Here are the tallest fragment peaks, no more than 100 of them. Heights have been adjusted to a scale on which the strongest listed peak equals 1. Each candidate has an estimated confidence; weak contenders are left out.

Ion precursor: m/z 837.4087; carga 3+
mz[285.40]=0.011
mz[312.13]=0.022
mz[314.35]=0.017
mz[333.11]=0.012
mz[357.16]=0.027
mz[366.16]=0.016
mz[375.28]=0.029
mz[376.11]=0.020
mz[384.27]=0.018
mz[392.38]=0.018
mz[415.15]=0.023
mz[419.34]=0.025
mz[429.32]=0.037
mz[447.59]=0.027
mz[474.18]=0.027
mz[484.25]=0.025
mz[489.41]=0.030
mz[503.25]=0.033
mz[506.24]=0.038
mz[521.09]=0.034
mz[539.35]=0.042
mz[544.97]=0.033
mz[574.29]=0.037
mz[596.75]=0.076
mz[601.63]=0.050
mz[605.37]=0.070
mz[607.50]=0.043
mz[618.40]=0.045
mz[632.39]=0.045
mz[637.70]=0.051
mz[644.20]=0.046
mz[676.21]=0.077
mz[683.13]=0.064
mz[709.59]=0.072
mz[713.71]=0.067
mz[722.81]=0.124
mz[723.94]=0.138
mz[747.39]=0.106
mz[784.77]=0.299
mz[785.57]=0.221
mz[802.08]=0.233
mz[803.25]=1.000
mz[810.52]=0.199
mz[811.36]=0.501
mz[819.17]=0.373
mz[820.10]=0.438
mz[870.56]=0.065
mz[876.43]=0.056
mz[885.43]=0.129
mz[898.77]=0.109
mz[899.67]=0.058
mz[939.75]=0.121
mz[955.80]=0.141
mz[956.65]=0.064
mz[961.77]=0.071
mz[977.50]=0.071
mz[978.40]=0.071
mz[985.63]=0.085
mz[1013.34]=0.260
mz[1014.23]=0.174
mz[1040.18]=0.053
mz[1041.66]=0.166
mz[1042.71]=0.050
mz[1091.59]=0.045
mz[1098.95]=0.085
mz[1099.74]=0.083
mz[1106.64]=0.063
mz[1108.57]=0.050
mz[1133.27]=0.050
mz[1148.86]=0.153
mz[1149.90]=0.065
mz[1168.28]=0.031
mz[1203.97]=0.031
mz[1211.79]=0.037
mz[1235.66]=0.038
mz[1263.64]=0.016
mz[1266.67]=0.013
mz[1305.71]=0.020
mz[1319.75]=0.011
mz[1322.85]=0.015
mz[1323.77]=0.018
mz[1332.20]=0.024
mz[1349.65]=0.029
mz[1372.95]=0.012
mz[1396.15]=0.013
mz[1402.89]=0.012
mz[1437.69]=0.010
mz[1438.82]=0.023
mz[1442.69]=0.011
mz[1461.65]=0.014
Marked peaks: no assignments
Candidate peptides: not identified

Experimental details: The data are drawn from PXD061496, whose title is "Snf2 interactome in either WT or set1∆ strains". The biological material was derived from Saccharomyces cerevisiae. The sample: material: Snf2-GFP affinity purification; extract: GFP nanobody pull-down, in-gel trypsin digest. Proteolysis was carried out with trypsin. Run on Orbitrap Fusion. Fragment tolerance: 0.5 m/z.